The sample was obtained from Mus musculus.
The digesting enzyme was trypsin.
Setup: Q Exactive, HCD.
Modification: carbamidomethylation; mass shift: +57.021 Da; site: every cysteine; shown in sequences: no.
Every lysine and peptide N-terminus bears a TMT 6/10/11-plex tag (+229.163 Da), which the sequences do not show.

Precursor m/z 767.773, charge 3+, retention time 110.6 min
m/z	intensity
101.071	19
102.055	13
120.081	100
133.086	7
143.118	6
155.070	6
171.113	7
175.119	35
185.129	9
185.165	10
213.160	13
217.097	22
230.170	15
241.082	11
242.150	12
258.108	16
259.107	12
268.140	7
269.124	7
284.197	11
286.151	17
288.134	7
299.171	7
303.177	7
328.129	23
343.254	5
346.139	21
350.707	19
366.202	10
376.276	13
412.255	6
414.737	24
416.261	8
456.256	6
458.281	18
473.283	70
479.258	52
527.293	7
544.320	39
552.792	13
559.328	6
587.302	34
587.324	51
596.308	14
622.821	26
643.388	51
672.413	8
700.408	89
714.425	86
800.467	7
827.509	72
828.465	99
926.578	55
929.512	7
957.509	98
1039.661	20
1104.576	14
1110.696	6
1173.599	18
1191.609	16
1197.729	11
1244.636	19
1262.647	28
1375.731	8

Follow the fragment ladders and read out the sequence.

The precursor ion at m/z 767.773 carries charge 3+, so its neutral mass is 2300.297 Da.

y series, reading in from the C-terminus, initial value water plus a proton (19.018):
y1 175.119: +156.101 = R
y2 303.177: +128.058 = Q
y3 416.261: +113.084 = L/I
y4 473.283: +57.022 = G
y5 544.320: +71.037 = A
y6 643.388: +99.068 = V
y7 714.425: +71.037 = A
y8 827.509: +113.084 = L/I
y9 926.578: +99.069 = V
y10 1039.661: +113.083 = L/I
y11 1110.696: +71.035 = A
y12 1197.729: +87.033 = S
What is left from the last y ion to MH+: 1103.58 = residues left unassigned

b series, reading in from the N-terminus, initial value a proton (1.007):
b1 343.254: +342.247 = L/I with the terminal +229.16
b2 458.281: +115.027 = D
b3 587.324: +129.043 = E
b4 700.408: +113.084 = L/I
b5 828.465: +128.057 = Q
b6 957.509: +129.044 = E
b7 1104.576: +147.067 = F
b8 1191.609: +87.033 = S
b9 1262.647: +71.038 = A
b10 1375.731: +113.084 = L/I

The peptide comes out as LDELQEFSAIVLAVAGLQR, calculated mass 2300.294 Da. The steps do not tell L from I, so the letters chosen there are not shown by the ladders.

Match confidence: high
Fragment assignments:
| m/z | ion |
|---|---|
| 175.119 | y1 +R |
| 303.177 | y2 +Q |
| 416.261 | y3 +L |
| 473.283 | y4 +G |
| 544.320 | y5 +A |
| 643.388 | y6 +V |
| 714.425 | y7 +A |
| 827.509 | y8 +L |
| 926.578 | y9 +V |
| 1039.661 | y10 +I |
| 1110.696 | y11 +A |
| 1197.729 | y12 +S |
| 343.254 | b1 +L |
| 458.281 | b2 +D |
| 587.324 | b3 +E |
| 700.408 | b4 +L |
| 828.465 | b5 +Q |
| 957.509 | b6 +E |
| 1104.576 | b7 +F |
| 1191.609 | b8 +S |
| 1262.647 | b9 +A |
| 1375.731 | b10 +I |
| 286.151 | y2-NH3 |
| 456.256 | y4-NH3 |
| 527.293 | y5-NH3 |
| 1173.599 | b8-H2O |
| 1244.636 | b9-H2O |
| 559.328 | a3 |
| 672.413 | a4 |
| 800.467 | a5 |
| 929.512 | a6 |
| 143.118 | internal-AV-CO |
| 171.113 | internal-AV |
| 185.129 | internal-AI |
| 185.165 | internal-IV-CO |
| 213.160 | internal-IV |
| 242.150 | internal-LQ |
| 258.108 | internal-QE |
| 284.197 | internal-AIV |
| 299.171 | internal-GLQ |
| 101.071 | imm Q |
| 102.055 | imm E |
| 120.081 | imm F |
| 230.170 | whole tag |